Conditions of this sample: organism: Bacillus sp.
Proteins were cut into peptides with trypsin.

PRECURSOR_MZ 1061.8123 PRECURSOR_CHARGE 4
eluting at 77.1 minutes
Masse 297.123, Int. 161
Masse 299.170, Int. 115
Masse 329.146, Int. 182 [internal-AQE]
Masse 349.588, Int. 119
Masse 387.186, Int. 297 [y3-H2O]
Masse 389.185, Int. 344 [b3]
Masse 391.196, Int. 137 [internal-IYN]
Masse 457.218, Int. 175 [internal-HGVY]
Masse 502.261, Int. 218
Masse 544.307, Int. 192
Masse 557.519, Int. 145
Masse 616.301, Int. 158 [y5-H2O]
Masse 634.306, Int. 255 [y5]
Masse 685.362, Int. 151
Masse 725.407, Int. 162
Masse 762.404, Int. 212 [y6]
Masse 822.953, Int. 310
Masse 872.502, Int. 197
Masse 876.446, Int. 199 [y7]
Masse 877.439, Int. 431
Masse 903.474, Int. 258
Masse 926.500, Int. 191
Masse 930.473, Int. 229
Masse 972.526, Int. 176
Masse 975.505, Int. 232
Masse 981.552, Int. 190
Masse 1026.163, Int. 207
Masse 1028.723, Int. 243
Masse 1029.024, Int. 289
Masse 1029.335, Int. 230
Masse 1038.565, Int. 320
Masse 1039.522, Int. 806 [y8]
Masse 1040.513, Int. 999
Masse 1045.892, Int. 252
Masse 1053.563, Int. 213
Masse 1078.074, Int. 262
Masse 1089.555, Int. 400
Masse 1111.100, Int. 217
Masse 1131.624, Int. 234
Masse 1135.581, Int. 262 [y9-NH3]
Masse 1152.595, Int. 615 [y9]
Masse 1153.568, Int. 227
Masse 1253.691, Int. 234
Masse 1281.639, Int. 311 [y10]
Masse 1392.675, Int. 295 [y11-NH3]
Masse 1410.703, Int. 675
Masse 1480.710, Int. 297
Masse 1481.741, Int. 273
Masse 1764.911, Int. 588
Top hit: LM[+15.9949]QSGEIINLILRDEAIHGVYVGLLAQEIYNKQTEEK - low
Measured neutral mass: 4243.220 Da